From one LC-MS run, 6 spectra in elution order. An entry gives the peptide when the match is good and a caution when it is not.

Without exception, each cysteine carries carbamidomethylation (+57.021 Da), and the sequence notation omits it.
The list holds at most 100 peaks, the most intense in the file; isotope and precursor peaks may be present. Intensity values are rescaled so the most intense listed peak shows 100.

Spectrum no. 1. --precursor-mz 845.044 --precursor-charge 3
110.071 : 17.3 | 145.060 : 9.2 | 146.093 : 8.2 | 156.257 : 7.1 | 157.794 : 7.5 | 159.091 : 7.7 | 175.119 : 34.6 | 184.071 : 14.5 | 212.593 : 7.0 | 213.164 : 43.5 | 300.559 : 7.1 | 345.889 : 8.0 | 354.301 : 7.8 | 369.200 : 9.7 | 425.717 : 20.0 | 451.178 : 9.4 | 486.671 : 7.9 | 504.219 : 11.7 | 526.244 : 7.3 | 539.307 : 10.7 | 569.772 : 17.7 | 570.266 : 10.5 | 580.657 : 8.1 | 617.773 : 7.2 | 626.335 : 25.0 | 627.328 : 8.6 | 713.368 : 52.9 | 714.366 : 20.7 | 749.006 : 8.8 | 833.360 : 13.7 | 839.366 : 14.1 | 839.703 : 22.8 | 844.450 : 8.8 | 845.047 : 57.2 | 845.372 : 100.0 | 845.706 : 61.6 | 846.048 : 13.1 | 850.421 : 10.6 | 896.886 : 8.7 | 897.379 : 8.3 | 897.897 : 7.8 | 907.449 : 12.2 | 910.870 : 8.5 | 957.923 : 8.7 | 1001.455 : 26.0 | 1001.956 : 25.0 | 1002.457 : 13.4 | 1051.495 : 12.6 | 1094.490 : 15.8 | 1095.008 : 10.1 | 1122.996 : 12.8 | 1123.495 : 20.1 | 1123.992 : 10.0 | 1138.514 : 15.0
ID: GSGSGWSSSRGPYESGSGHSSGLGHR
Match probability: 99%
Alternatives: none
Modified residues: none
Chemical formula: C103H153N37O39
Explained intensity: 59%
Bonds covered: 14 of 25
Source protein: Hornerin (HRNR, Q86YZ3)
Protein's organism: Homo sapiens
Specificity: one end was not made by the enzyme
Labelled peaks:
175.119 y1 +R
369.200 y3 +GH
539.307 y5 +GL
626.335 y6 +S
713.368 y7 +S
850.421 y8 +H
425.717 y8 2+
907.449 y9 +G
1051.495 y11 +GS
526.244 y11 2+
1138.514 y12 +S
569.772 y12 2+
957.923 y19 2+
1001.455 y20 2+ +S
1094.490 y21 2+ +W
1122.996 y22 2+ +G
145.060 b2 +GS
910.870 b19 2+
184.071 b3-H2O
833.360 b18-H2O 2+
839.366 prec-NH3 3+
845.047 prec 3+
110.071 imm. H
159.091 imm. W
714.366 y7 M+1
839.703 prec-NH3 3+ M+1
1001.956 y20 2+ M+1
1002.457 y20 2+ M+2
1123.495 y22 2+ M+1
1123.992 y22 2+ M+2

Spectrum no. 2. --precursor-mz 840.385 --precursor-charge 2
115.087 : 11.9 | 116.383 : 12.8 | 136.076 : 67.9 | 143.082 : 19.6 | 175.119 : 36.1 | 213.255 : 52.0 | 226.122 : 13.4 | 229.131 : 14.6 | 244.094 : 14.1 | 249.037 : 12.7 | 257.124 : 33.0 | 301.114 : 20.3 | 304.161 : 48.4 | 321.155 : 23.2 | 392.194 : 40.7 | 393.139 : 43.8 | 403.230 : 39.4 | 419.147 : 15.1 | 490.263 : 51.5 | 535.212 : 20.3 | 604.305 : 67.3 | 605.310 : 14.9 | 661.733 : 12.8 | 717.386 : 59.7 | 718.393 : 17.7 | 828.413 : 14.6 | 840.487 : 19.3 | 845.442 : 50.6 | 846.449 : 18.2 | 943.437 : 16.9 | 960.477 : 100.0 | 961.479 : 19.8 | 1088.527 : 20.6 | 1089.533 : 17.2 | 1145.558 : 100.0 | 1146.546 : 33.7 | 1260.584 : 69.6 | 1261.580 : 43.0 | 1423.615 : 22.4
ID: AAGGYDGQDQLNSVER
Match probability: 99%
Alternatives: none
Modified residues: none
Chemical formula: C68H106N22O28
Explained intensity: 80%
Bonds covered: 13 of 15
Source protein: Kelch-like ECH-associated protein 1 (KEAP1, Q14145)
Protein's organism: Homo sapiens
Specificity: one end was not made by the enzyme
Labelled peaks:
175.119 y1 +R
304.161 y2 +E
403.230 y3 +V
490.263 y4 +S
604.305 y5 +N
717.386 y6 +L
845.442 y7 +Q
960.477 y8 +D
1088.527 y9 +Q
1145.558 y10 +G
1260.584 y11 +D
143.082 b2 +AA
257.124 b4 +GG
535.212 b6 +YD
828.413 y7-NH3
943.437 y8-NH3
115.087 a2
229.131 a4
244.094 int QD
301.114 int DGQ
393.139 int GGYD
136.076 imm. Y
605.310 y5 M+1
718.393 y6 M+1
846.449 y7 M+1
961.479 y8 M+1
1089.533 y9 M+1
1261.580 y11 M+1

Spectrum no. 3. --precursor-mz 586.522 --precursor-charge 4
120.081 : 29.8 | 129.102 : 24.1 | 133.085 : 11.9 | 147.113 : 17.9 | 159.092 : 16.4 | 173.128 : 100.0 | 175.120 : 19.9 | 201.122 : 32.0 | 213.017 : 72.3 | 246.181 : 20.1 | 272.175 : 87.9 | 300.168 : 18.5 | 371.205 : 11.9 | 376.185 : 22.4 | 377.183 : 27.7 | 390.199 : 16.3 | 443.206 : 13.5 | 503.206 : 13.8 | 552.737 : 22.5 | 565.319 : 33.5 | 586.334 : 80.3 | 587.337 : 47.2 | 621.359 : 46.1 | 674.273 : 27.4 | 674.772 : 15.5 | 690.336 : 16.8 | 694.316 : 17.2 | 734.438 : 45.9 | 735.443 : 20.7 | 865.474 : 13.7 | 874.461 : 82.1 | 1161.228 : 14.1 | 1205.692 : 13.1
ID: MN[+0.9840]GHHQQNGVENMMLFEVVK
Match probability: 45%
Alternatives: MNGHHQQN[+0.9840]GVENMMLFEVVK [35%]
These differ only in where the modification sits.
Labelled peaks for the leading candidate:
147.113 y1 +K
246.181 y2 +V
173.128 y3 2+ +V
621.359 y5 +FE
734.438 y6 +L
865.474 y7 +M
503.206 b9 2+
552.737 b10 2+ +V
674.273 b12 2+ +EN
129.102 y1-H2O
376.185 int FEV
390.199 int LFE
120.081 imm. F
674.772 b12 2+ M+1
735.443 y6 M+1

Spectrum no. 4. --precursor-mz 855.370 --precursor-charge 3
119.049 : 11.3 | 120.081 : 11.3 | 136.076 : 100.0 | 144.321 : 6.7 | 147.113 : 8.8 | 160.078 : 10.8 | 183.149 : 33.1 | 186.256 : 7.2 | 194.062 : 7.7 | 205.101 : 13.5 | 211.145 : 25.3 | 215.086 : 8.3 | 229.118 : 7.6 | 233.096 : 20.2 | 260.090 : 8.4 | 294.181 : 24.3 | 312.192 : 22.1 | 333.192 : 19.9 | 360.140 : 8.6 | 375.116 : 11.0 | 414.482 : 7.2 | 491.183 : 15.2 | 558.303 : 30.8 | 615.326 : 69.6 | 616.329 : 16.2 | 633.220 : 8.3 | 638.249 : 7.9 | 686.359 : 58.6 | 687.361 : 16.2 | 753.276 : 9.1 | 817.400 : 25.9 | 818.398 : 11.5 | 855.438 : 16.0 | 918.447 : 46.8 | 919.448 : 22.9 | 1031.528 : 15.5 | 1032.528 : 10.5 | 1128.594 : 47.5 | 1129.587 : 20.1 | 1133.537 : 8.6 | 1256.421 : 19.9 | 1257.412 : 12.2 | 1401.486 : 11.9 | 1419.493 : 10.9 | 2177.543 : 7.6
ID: MTEEFDEDSGDYP[+15.9949]LTMAGPQWK at M+1
Match probability: 90%
Alternatives: none
Modified residues: oxidation on P13
Chemical formula: C111H159N25O41S2
Explained intensity: 68%
Bonds covered: 14 of 21
Source protein: Cohesin subunit SA-2 (STAG2, Q8N3U4)
Protein's organism: Homo sapiens
Labelled peaks:
147.113 y1 +K
333.192 y2 +W
558.303 y4 +PQ
615.326 y5 +G
686.359 y6 +A
817.400 y7 +M
918.447 y8 +T
1031.528 y9 +L
233.096 b2 +MT
491.183 b4 +EE
638.249 b5 +F
753.276 b6 +D
1256.421 b11
1419.493 b12 +Y
215.086 b2-H2O
1401.486 b12-H2O
205.101 a2
260.090 int DSG
360.140 int TEE
375.116 int DSGD
120.081 imm. F
136.076 imm. Y
616.329 y5 M+1
687.361 y6 M+1
818.398 y7 M+1
919.448 y8 M+1
1032.528 y9 M+1

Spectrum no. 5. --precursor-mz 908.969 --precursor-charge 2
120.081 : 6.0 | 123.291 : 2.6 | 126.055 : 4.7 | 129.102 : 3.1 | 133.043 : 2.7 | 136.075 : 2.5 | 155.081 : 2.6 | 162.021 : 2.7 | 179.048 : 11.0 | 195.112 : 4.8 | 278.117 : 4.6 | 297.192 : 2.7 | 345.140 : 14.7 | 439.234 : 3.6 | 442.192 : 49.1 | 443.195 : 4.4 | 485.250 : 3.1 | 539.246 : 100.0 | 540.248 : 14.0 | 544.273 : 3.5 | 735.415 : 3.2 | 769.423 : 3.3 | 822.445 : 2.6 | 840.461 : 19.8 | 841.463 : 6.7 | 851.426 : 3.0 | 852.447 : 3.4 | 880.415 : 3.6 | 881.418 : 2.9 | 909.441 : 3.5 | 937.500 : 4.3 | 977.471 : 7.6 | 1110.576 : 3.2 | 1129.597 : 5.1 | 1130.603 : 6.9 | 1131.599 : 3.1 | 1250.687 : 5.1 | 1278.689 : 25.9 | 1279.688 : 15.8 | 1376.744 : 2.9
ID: APKPEGFLPPPFPPPGGD
Match probability: 90%
Alternatives: none
Modified residues: none
Chemical formula: C88H125N19O23
Explained intensity: 79%
Bonds covered: 6 of 17
Source protein: RNA-binding protein EWS (EWSR1, Q01844)
Protein's organism: Homo sapiens
Specificity: one end was not made by the enzyme
Labelled peaks:
345.140 y4
442.192 y5 +P
539.246 y6 +P
880.415 y9 +PPF
977.471 y10 +P
297.192 b3 +APK
840.461 b8
1278.689 b12
822.445 b8-H2O
1250.687 a12
155.081 int PG
195.112 int PP
439.234 int PPPF
544.273 int PEGFL
120.081 imm. F
443.195 y5 M+1
540.248 y6 M+1
841.463 b8 M+1
881.418 y9 M+1
1279.688 b12 M+1

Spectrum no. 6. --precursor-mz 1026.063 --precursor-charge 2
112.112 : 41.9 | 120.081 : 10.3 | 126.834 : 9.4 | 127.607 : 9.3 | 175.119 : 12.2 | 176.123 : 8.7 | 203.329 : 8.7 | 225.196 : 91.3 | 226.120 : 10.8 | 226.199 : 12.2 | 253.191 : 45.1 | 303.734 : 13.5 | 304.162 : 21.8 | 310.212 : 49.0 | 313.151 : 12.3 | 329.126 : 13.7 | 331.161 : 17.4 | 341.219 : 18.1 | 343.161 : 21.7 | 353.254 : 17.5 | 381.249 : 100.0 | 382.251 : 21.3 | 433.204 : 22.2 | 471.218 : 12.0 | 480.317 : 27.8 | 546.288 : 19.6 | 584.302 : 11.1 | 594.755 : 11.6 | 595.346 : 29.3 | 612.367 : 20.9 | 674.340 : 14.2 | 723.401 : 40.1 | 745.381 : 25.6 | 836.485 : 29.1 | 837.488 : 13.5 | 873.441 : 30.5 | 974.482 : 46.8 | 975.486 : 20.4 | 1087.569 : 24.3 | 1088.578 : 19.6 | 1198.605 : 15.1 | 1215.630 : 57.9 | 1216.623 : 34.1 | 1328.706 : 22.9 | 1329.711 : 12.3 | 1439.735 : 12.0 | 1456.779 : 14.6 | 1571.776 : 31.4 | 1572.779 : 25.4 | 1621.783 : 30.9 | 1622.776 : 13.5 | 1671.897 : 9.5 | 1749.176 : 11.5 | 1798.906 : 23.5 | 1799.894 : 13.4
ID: [+26.0157]-IIGAVDQIQLTQAQLEER
Match probability: 90%
Alternatives: none
Modified residues: an acetaldehyde adduct on the N-terminus
Explained intensity: 77%
Bonds covered: 16 of 17
Source protein: Caveolae-associated protein 1 (CAVIN1, Q6NZI2)
Protein's organism: Homo sapiens
Labelled peaks:
175.119 y1 +R
304.162 y2 +E
433.204 y3 +E
546.288 y4 +L
674.340 y5 +Q
745.381 y6 +A
873.441 y7 +Q
974.482 y8 +T
1087.569 y9 +L
1215.630 y10 +Q
1328.706 y11 +I
1456.779 y12 +Q
1798.906 y16
253.191 b2 +[+26.0157]-II
310.212 b3 +G
381.249 b4 +A
480.317 b5 +V
595.346 b6 +D
723.401 b7 +Q
836.485 b8 +I
1198.605 y10-NH3
1439.735 y12-NH3
112.112 a1
225.196 a2
353.254 a4
341.219 int IGAV
343.161 int VDQ
226.199 a2 M+1
382.251 b4 M+1
837.488 b8 M+1
975.486 y8 M+1
1088.578 y9 M+1
1216.623 y10 M+1
1329.711 y11 M+1

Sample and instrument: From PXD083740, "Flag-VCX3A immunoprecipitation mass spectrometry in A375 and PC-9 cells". Taxon: Homo sapiens. The study identifies proteins associated with VCX3A in the nuclei of A375 melanoma and PC-9 lung adenocarcinoma cells. Cells carrying a doxycycline-inducible 3xFlag-VCX3A construct were grown with or without doxycycline, and the uninduced samples served as matched anti-Flag immunoprecipitation controls. Nuclear extracts by sequential fractionation, anti-Flag immunoprecipitation with Protein A/G beads, acid elution, trypsin digestion; label-free DDA LC-MS/MS on Q Exactive HF Orbitrap. The sample: material: nuclear extract; genotype: doxycycline-inducible 3xFlag-VCX3A; extract: anti-Flag immunoprecipitate. Digestion enzyme: trypsin. Instrument used: Q Exactive HF. Fragmentation used: HCD.